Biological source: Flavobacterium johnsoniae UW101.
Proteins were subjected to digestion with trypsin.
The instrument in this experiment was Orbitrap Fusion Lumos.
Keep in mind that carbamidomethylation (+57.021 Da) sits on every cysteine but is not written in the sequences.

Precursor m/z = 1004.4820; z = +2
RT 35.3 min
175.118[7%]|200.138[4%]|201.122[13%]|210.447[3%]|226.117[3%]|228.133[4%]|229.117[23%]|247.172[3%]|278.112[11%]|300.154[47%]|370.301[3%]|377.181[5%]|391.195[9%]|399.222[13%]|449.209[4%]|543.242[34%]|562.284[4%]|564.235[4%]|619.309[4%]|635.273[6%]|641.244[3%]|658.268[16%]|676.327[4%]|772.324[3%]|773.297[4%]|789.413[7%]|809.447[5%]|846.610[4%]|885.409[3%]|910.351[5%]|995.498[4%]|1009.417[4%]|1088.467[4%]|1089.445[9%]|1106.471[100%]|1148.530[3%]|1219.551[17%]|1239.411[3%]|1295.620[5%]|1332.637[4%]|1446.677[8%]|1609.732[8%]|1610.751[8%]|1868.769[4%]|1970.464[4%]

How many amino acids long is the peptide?
A total of 17 residues.

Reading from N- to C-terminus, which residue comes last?
Arginine, i.e. R.

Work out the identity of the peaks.
175.118 y1, 543.242 y4, 658.268 y5, 773.297 y6, 910.351 y7, 1009.417 y8, 1106.471 y9, 1219.551 y10, 1332.637 y11, 1446.677 y12, 1609.732 y13, 229.117 b2, 300.154 b3, 399.222 b4, 562.284 b5, 676.327 b6, 789.413 b7, 641.244 y5-17, 1088.467 y9-18, 1089.445 y9-17, 201.122 a2, 200.138 int(NL-28), 228.133 int(NL), 278.112 int(YN), 377.181 int(VYN), 391.195 int(YNL), 449.209 int(PVHD), 564.235 int(PVHDD), 635.273 int(PVHDDA)

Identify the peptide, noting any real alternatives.
DIAVYNLIPVHDDAHCR
Est. probability: 99%

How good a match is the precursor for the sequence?
With a calculated m/z of 1004.4889, the error comes to -6.9 ppm.